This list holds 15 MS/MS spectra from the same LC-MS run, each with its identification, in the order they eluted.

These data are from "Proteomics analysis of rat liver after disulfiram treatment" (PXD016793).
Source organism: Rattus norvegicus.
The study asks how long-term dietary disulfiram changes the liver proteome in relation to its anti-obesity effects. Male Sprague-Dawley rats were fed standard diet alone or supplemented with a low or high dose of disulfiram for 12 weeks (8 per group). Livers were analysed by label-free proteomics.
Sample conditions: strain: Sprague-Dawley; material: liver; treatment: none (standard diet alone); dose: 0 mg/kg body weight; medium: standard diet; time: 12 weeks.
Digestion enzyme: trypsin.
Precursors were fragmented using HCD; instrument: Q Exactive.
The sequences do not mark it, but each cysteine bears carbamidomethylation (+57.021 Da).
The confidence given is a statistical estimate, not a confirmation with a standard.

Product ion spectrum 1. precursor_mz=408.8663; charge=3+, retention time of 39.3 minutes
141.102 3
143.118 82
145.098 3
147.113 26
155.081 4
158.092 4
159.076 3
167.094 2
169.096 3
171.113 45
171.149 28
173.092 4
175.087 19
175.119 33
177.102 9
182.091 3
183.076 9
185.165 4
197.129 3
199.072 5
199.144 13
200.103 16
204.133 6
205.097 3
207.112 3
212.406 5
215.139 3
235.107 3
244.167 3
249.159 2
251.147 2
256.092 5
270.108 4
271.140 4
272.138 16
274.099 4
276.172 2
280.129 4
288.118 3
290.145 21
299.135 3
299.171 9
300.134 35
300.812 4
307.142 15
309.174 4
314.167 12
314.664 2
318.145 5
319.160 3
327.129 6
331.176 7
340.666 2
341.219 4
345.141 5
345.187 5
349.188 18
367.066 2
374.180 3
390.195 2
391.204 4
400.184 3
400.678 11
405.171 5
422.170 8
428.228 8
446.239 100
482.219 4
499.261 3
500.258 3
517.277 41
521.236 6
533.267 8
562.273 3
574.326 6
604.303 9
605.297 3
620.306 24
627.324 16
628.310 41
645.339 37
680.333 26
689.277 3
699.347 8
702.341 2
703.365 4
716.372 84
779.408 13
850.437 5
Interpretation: TGDTAVFKDDR
Match probability: 90%
Fragment annotation:
- y1, 175.119
- y5, 680.333
- y2, 290.145
- y2-H2O, 272.138
- y6, 779.408
- y4, 533.267
- b3-H2O, 256.092
- y7, 850.437
- y3, 405.171
- y1-NH3, 158.092
- b3, 274.099
- b2, 159.076
- y10²⁺, 562.273
- y5²⁺, 340.666

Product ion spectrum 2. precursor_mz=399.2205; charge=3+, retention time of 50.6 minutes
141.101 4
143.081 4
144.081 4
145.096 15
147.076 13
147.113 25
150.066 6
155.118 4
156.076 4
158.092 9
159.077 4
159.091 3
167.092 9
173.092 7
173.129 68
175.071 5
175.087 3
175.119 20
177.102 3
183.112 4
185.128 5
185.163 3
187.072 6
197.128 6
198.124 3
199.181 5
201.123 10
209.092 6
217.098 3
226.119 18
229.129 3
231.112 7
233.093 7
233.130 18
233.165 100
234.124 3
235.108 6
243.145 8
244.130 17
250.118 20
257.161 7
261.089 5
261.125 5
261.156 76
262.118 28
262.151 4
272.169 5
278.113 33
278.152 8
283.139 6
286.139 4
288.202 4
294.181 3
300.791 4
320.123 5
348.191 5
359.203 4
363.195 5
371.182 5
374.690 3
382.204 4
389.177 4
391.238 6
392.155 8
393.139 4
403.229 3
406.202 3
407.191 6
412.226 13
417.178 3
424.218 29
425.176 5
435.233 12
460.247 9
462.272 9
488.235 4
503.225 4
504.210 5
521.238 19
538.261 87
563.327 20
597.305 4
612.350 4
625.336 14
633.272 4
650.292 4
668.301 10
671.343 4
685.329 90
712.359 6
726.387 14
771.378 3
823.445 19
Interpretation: TVTAPYKYPR
Match probability: 99%
Fragment annotation:
- a2, 173.129
- y1, 175.119
- y4, 563.327
- y6, 823.445
- y5, 726.387
- y6²⁺, 412.226
- y3, 435.233
- b2, 201.123
- y1-NH3, 158.092
- y2, 272.169
- b2-H2O, 183.112

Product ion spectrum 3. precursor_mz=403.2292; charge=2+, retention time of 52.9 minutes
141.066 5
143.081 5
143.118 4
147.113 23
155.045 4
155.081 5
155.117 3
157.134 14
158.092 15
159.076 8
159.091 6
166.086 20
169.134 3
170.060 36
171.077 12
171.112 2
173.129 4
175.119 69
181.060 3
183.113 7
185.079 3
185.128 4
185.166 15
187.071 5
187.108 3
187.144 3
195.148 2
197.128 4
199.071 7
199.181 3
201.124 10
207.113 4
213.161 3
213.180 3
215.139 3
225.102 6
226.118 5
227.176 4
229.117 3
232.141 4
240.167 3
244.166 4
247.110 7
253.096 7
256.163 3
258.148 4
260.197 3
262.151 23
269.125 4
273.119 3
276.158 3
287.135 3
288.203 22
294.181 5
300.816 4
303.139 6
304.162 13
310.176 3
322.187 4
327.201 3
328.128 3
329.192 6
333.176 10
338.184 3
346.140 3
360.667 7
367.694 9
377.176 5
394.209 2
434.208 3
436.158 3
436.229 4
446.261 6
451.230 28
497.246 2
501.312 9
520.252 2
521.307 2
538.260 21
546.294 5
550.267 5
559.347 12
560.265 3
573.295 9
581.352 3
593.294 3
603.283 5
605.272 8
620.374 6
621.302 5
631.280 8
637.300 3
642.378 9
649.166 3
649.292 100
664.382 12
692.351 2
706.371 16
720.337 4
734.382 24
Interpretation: VM(ox)LIGEK
Match probability: 90%
Fragment annotation:
- y1, 147.113
- y6, 706.371
- y5, 559.347
- y3, 333.176
- y6-CH4SO, 642.378
- b2, 247.110
- b2-CH4SO, 183.113
- y4, 446.261
- y2-H2O, 258.148
- y2, 276.158

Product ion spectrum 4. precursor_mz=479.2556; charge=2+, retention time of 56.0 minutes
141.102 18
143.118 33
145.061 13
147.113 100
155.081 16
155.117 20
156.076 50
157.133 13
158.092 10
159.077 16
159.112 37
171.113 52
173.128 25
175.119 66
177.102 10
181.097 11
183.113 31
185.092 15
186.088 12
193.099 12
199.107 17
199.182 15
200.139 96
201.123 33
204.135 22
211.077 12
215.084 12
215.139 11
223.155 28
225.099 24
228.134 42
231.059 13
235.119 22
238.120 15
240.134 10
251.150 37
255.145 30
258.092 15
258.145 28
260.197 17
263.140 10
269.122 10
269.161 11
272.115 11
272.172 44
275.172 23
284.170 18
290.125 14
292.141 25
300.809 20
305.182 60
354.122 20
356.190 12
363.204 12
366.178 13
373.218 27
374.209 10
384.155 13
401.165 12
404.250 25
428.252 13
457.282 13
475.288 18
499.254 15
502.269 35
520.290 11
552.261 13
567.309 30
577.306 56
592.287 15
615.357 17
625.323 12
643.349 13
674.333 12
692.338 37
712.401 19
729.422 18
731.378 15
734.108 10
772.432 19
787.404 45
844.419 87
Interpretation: LGGYYVTGK
Match probability: 99%
Fragment annotation:
- y1, 147.113
- a3, 200.139
- y8, 844.419
- y3, 305.182
- b2, 171.113
- y7, 787.404
- b3, 228.134
- a2, 143.118
- y5, 567.309
- int(VTG), 258.145
- y4, 404.250
- y2, 204.135
- int(GYY), 384.155
- int(VTG-H2O), 240.134

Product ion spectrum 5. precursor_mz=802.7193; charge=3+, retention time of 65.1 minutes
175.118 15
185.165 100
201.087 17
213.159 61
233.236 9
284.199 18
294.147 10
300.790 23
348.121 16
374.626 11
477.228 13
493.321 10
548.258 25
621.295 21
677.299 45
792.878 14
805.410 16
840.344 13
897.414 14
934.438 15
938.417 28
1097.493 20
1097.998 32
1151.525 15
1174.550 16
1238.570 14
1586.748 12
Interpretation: LVAESLKEESQEEEKEAAACR
Match probability: 90%
Fragment annotation:
- a2, 185.165
- b2, 213.159
- y6, 677.299
- y19²⁺+i, 1097.998
- y5, 548.258
- y19²⁺, 1097.493
- b3, 284.199
- int(AE), 201.087
- y7, 805.410
- y1, 175.118
- y8, 934.438
- y15²⁺, 897.414
- b14-NH3²⁺, 792.878
- y4, 477.228

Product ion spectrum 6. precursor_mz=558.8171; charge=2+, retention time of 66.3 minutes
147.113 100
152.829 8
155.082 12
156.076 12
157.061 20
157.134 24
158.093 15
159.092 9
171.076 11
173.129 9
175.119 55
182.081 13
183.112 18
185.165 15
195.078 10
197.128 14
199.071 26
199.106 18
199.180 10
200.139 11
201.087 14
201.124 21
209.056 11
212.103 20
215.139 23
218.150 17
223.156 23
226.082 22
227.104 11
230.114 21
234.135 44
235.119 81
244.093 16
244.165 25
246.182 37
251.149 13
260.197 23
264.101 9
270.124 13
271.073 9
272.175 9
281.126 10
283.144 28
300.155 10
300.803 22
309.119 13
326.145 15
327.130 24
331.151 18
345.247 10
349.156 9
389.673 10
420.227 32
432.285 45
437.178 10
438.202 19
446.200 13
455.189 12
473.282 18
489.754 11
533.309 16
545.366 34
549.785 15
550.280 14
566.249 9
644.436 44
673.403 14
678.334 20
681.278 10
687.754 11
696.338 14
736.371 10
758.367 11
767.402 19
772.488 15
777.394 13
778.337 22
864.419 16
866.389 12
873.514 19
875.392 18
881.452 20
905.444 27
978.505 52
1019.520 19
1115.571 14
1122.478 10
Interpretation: ENTQVISVVK
Match probability: 99%
Fragment annotation:
- y1, 147.113
- y4, 432.285
- y6, 644.436
- y2, 246.182
- y5, 545.366
- b3-H2O, 327.130
- b2-H2O, 226.082
- b2, 244.093
- y7, 772.488
- b4-H2O, 455.189
- y3, 345.247

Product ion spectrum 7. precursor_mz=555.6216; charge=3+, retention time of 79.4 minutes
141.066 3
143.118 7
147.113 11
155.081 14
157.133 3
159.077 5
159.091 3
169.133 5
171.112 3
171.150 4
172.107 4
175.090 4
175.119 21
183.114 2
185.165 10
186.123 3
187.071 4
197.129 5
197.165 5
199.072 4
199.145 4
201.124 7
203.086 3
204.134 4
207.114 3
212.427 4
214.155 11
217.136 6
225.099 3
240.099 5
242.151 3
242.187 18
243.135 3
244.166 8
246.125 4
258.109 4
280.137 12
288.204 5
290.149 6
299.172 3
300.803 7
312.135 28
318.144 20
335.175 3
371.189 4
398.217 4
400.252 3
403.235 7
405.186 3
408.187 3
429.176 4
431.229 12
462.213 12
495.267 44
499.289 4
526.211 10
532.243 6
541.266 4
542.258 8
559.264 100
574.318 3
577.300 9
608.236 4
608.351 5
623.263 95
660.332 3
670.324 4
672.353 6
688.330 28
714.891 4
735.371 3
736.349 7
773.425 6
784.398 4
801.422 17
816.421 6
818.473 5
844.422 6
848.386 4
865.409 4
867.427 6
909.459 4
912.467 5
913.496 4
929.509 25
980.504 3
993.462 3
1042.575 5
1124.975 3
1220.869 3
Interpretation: LKPGYLEQLPGM(ox)M(ox)R
Match probability: 99%
Fragment annotation:
- y5-CH4SO, 559.264
- y5, 623.263
- int(PGYLEQ), 688.330
- y5²⁺, 312.135
- b8, 929.509
- y1, 175.119
- int(PGY), 318.144
- b2, 242.187
- int(PGYL), 431.229
- y5-CH4SO²⁺, 280.137
- y4-CH4SO, 462.213
- y4, 526.211
- y6, 736.349
- b12²⁺, 672.353
- int(LEQ), 371.189

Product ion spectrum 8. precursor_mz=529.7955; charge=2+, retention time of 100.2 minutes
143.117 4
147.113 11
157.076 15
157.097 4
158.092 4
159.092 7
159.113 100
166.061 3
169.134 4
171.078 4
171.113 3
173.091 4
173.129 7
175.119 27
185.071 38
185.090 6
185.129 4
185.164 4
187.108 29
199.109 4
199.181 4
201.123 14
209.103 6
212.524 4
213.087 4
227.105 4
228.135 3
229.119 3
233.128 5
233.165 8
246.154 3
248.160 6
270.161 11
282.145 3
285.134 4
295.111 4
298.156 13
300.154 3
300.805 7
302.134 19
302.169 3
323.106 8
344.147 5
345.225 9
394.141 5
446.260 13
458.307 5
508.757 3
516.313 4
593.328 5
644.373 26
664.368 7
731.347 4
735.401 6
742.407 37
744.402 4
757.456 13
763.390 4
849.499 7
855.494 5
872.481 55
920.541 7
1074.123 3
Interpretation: SVDLDALVAR
Match probability: 99%
Fragment annotation:
- a2, 159.113
- y8, 872.481
- b2, 187.108
- y1, 175.119
- y6, 644.373
- b3, 302.134
- int(DL-CO), 201.123
- y7, 757.456
- y3, 345.225
- y4, 458.307
- int(DLD), 344.147
- int(AL), 185.129
- int(VA-CO), 143.117
- y1-NH3, 158.092
- int(LDA), 300.154
- y2, 246.154
- int(DL), 229.119
- int(VA), 171.113

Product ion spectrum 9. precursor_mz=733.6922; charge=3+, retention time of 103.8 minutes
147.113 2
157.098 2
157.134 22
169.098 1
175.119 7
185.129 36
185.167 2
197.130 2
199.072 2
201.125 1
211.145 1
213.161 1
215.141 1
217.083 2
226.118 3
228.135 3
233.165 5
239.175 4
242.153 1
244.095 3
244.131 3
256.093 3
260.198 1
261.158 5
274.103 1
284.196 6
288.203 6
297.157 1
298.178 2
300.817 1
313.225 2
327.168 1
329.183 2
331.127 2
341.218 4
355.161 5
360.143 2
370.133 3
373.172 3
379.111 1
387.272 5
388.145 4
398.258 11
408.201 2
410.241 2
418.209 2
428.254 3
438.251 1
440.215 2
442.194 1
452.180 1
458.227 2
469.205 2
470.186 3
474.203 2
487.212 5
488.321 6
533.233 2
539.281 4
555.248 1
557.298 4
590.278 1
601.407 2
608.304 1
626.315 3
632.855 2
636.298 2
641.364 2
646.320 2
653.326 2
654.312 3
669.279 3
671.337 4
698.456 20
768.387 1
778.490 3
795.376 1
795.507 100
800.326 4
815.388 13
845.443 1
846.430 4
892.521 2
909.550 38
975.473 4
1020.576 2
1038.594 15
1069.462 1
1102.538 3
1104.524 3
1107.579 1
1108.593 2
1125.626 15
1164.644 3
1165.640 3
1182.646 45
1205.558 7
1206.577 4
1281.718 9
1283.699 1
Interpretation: AIPGEAGDAAMLSSLPQEGQEK
Match probability: 90%
Fragment annotation:
- b2, 185.129
- a2, 157.134
- y7, 815.388
- b6, 539.281
- y10, 1102.538
- y1, 147.113
- y7²⁺, 408.201
- y5, 590.278
Probable second peptide in the scan: ALVGSENPPLTVIR (2+), giving y1 175.119, b3 284.196, y2 288.203, b4 341.218, y3 387.272, y4 488.321, y5 601.407, b7 671.337, y6 698.456, b8 768.387, y7 795.507, y8 909.550, y9 1038.594, y10 1125.626, y11 1182.646, y12 1281.718

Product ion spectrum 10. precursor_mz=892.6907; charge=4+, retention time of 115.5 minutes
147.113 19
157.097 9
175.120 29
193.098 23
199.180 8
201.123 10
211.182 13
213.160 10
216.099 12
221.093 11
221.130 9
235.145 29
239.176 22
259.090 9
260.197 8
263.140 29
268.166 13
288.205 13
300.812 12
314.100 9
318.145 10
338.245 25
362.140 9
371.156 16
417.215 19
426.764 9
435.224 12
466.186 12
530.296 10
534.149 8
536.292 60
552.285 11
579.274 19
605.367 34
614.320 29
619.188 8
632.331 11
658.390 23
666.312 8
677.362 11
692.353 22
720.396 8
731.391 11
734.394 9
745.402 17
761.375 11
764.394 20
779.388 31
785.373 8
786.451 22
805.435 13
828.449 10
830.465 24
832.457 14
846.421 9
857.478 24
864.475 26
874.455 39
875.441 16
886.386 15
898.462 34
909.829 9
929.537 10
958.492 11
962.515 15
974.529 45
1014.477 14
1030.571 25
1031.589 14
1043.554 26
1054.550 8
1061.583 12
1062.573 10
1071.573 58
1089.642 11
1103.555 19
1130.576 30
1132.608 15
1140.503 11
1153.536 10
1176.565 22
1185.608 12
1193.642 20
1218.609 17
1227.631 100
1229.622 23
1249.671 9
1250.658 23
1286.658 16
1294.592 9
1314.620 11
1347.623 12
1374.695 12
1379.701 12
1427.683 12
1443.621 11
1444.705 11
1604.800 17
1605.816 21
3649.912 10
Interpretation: VYATILNAGTNTDGCKEQGVTFPSGEAQEQLIR
Match probability: 90%
Fragment annotation:
- y11, 1227.631
- y14-NH3²⁺, 779.388
- y10, 1130.576
- b2, 263.140
- y1, 175.120
- y11²⁺, 614.320
- a2, 235.145
- y9, 1043.554
- y7, 857.478
- y5, 658.390
- y6, 786.451
- b4-H2O, 417.215
- int(PSGE), 371.156
- y2, 288.205
- b4, 435.224
- y12, 1374.695
- b26-NH3²⁺, 1347.623
- b8-H2O, 828.449
- b5-H2O, 530.296

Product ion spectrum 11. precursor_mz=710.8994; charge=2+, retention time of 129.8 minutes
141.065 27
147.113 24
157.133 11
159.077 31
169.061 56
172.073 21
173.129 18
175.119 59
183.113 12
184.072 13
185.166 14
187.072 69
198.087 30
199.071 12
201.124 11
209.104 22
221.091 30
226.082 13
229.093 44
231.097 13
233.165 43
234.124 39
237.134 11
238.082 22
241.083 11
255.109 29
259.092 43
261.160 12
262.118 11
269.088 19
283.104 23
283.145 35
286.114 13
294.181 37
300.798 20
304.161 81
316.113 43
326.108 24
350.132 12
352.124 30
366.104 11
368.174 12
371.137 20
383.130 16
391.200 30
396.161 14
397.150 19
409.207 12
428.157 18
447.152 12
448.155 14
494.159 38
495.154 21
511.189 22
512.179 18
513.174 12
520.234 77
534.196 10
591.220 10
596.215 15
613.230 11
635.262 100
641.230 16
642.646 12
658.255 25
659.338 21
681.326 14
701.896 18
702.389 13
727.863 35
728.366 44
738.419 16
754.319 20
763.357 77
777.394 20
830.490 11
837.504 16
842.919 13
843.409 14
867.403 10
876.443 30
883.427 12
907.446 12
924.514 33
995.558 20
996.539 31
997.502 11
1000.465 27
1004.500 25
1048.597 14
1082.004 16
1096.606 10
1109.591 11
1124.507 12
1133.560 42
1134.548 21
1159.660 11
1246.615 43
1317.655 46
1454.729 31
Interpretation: QPVTASVSMLIFK
Match probability: 90%
Fragment annotation:
- y2, 294.181
- y8, 924.514
- y1, 147.113
- y9, 995.558
- precursor-H2O²⁺, 701.896
- y6, 738.419
- precursor-NH3²⁺, 702.389
- b4-NH3, 409.207
- b9-H2O, 883.427
- b11-H2O, 1109.591
- b10-NH3, 997.502
- y10, 1096.606
Probable second peptide in the scan: EGGGNNFYGEEMVHALEQLKDSEER (4+), giving y1 175.119, b2 187.072, y2 304.161, y4 520.234, y5 635.262, y6 763.357, y7 876.443, y8 1004.500, y11 1317.655, y12 1454.729

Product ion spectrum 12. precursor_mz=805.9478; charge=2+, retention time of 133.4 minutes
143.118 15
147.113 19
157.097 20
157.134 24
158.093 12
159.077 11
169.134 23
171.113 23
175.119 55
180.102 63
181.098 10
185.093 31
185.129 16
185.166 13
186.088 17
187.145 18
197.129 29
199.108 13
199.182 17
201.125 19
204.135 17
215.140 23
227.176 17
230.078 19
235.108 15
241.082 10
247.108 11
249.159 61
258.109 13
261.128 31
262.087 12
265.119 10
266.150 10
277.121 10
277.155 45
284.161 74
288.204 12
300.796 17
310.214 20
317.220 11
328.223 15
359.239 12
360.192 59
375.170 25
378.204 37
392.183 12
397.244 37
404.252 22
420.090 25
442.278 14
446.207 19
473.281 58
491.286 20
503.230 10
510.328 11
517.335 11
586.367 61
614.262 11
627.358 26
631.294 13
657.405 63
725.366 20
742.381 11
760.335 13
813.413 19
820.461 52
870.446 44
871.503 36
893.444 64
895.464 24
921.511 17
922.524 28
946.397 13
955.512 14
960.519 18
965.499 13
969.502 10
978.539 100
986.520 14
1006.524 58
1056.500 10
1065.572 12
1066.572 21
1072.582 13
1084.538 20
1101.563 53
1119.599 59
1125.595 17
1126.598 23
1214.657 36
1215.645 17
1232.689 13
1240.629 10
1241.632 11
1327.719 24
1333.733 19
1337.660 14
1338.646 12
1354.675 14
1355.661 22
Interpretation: SPVLLDDPVLCAIAK
Match probability: 95%
Fragment annotation:
- b3, 284.161
- y10, 1101.563
- b4, 397.244
- y8, 871.503
- y11, 1214.657
- b2, 185.093
- y12, 1327.719
- y10-NH3, 1084.538
- a2, 157.097
- y2-NH3, 201.125
- y1, 147.113
- y9, 986.520
- b5, 510.328
- b3-H2O, 266.150
- y9-NH3, 969.502
Probable second peptide in the scan: IYTILISECISLGK (2+), giving y2 204.135, b2 277.155, y3 317.220, b3 378.204, y4 404.252, b4 491.286, y5 517.335, y8 893.444, y9 1006.524, y11 1232.689, y12 1333.733

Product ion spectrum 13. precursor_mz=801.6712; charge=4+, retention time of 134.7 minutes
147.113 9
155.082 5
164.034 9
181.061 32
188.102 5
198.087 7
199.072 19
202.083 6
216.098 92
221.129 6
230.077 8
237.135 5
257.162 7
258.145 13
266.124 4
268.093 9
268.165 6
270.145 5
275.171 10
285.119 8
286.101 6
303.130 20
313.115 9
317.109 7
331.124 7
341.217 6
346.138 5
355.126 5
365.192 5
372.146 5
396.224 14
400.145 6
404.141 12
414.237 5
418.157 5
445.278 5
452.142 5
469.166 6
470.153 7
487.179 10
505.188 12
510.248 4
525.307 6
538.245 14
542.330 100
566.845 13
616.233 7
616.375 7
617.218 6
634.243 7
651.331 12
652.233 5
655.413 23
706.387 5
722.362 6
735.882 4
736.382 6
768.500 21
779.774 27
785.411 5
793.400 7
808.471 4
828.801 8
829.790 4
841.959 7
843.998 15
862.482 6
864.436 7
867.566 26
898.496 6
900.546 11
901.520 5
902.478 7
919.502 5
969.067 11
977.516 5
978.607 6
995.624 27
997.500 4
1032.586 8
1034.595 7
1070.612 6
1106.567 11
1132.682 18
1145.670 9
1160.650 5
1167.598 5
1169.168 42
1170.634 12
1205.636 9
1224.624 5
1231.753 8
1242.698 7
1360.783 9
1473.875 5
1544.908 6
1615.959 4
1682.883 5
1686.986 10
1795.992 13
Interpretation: SQSSNDTFPTAMHIAAALEVHQVLLPGLQK
Match probability: 99%
Fragment annotation:
- y5, 542.330
- b2, 216.098
- y22²⁺, 1169.168
- y22³⁺, 779.774
- y9, 995.624
- y8, 867.566
- y6, 655.413
- y7, 768.500
- b3, 303.130
- b2-NH3, 199.072
- y10, 1132.682
- y16²⁺, 843.998
- int(PGLQ), 396.224
- int(PTAMH), 538.245
- y10²⁺, 566.845
- y2-NH3, 258.145
- int(SSND), 404.141
- int(PTAMHI), 651.331
- y18²⁺, 969.067
- y17²⁺, 900.546
- y2, 275.171
- b5-NH3, 487.179
- y16, 1686.986
- y1, 147.113
- y12, 1360.783
- int(NDT-H2O), 313.115
- int(ND), 230.077
- b3-H2O, 285.119
- y23³⁺, 828.801
- y11, 1231.753
- y19²⁺, 1034.595
- y2-H2O, 257.162
- y23²⁺, 1242.698
- int(SND), 317.109
- b2-H2O, 198.087
- y11²⁺, 616.375
- int(NDT), 331.124
- y24³⁺, 862.482
- int(QVL), 341.217
- int(LPG), 268.165
- y14, 1544.908
- b3-NH3, 286.101
- y9-NH3, 978.607
- int(SN), 202.083
- y5-NH3, 525.307
- int(SNDT), 418.157
- a2, 188.102
- int(PG), 155.082
- y13, 1473.875
- int(VH), 237.135
- y4, 445.278
- int(PTA), 270.145
- b4-H2O, 372.146
- int(VHQ), 365.192
- y22-NH3²⁺, 1160.650
- int(HQ), 266.124
- y15, 1615.959
- y15²⁺, 808.471

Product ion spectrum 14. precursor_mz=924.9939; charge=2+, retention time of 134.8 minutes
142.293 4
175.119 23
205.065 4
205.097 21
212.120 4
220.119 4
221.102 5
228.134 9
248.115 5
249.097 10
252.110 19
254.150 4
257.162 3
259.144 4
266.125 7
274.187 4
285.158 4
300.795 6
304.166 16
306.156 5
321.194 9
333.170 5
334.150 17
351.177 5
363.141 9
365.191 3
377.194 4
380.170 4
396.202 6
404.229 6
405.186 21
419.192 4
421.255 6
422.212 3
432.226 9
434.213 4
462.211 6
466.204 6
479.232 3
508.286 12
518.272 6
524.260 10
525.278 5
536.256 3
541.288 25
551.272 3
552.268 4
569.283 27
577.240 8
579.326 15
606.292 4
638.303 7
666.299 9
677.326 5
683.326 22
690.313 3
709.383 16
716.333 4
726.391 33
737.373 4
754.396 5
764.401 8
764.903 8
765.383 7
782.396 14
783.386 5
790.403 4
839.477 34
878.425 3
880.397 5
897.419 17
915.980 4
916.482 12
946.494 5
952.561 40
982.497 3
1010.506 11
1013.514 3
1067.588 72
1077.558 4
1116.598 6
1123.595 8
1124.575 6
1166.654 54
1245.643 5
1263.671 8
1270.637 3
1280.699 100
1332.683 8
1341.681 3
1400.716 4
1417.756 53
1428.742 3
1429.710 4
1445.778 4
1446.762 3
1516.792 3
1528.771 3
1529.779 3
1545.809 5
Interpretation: FGVQHNVDIIFASFVR
Match probability: 99%
Fragment annotation:
- y11, 1280.699
- y9, 1067.588
- y10, 1166.654
- y12, 1417.756
- y8, 952.561
- y7, 839.477
- y6, 726.391
- b5, 569.283
- a5, 541.288
- y1, 175.119
- b6, 683.326
- b2, 205.097
- int(HN), 252.110
- b8, 897.419
- b3, 304.166
- y12²⁺, 709.383
- y5, 579.326
- b7, 782.396
- precursor-NH3²⁺, 916.482
- y4, 508.286
- b9, 1010.506
- b4, 432.226
- int(VQ), 228.134
- b6-NH3, 666.299
- y13-NH3²⁺, 764.903
- y11-NH3, 1263.671
- b10, 1123.595
- y13-H2O²⁺, 764.401
- int(QH), 266.125
- y3-NH3, 404.229
- y3, 421.255
- int(HNVD), 466.204
- a7, 754.396
- y13, 1545.809
- b8-NH3, 880.397
- int(HNV), 351.177
- y2, 274.187
- y12-NH3, 1400.716
- int(QHN), 380.170
- precursor-H2O²⁺, 915.980
- int(GVQ), 285.158
- y13-NH3+i, 1529.779
- b12, 1341.681
- b13, 1428.742
- y13-NH3, 1528.771
- int(VQH), 365.191
- b5-H2O, 551.272
- y2-NH3, 257.162
- int(GVQH), 422.212
- int(VQHN), 479.232

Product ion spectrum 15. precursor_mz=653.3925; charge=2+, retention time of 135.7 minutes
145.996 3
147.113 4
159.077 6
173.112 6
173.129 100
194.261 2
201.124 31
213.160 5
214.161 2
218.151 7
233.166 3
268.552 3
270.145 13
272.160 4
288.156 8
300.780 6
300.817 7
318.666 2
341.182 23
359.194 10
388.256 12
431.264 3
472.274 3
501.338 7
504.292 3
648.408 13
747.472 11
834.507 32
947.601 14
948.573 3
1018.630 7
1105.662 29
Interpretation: SISALSVFLGLAK
Match probability: 99%
Fragment annotation:
- a2, 173.129
- y8, 834.507
- b2, 201.124
- y11, 1105.662
- b4-H2O, 341.182
- y9, 947.601
- b3-H2O, 270.145
- y6, 648.408
- y4, 388.256
- y7, 747.472
- b4, 359.194
- b3, 288.156
- y5, 501.338
- y2, 218.151
- y10, 1018.630
- int(SA), 159.077
- y1, 147.113
- int(ISA), 272.160
- b5, 472.274
- int(FLGL), 431.264